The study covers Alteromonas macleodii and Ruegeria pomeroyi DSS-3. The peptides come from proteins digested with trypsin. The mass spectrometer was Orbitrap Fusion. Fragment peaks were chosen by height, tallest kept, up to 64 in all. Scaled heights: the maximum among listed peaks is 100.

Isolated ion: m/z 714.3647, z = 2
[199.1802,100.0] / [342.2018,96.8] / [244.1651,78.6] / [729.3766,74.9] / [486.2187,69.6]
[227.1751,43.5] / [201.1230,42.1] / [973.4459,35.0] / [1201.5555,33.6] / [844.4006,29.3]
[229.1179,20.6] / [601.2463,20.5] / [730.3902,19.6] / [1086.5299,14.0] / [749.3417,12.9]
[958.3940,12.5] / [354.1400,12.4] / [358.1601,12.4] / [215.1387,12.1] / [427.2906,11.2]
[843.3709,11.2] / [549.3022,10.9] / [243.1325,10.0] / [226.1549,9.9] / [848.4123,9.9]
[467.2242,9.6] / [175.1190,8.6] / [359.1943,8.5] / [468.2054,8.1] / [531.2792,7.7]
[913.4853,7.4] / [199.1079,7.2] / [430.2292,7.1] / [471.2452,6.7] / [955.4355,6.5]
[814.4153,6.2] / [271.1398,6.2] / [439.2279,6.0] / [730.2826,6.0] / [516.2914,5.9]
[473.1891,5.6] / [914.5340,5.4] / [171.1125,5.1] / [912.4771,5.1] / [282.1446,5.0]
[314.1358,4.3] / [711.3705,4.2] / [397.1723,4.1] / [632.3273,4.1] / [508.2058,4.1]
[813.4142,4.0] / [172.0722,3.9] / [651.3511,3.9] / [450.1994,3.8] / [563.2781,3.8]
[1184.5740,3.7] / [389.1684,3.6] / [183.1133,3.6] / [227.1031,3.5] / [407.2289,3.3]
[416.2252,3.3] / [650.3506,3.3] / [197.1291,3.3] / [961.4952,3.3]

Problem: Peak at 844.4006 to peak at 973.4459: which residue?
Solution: The peaks are 129.0453 apart, matching glutamate (E) with residue mass 129.0426.

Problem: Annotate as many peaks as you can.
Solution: 199.1802 is a2 | 342.2018 is b3 | 244.1651 is y2 | 729.3766 is y7 | 486.2187 is int. PTTAD | 227.1751 is b2 | 201.1230 is int. LD-CO | 973.4459 is y9 | 1201.5555 is y11 | 844.4006 is y8 | 229.1179 is int. LD | 1086.5299 is y10 | 358.1601 is int. DIE | 215.1387 is int. IE-CO | 243.1325 is int. IE | 226.1549 is y2-H2O | 359.1943 is y3 | 531.2792 is y5 | 199.1079 is int. PT | 430.2292 is y4 | 471.2452 is int. LDIE | 955.4355 is y9-H2O | 473.1891 is int. DIED | 171.1125 is int. PT-CO | 314.1358 is int. DPT | 711.3705 is y7-H2O | 632.3273 is y6 | 1184.5740 is b11 | 389.1684 is int. TTAD

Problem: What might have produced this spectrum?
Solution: LLDIEDPTTADPK
Confidence: 99%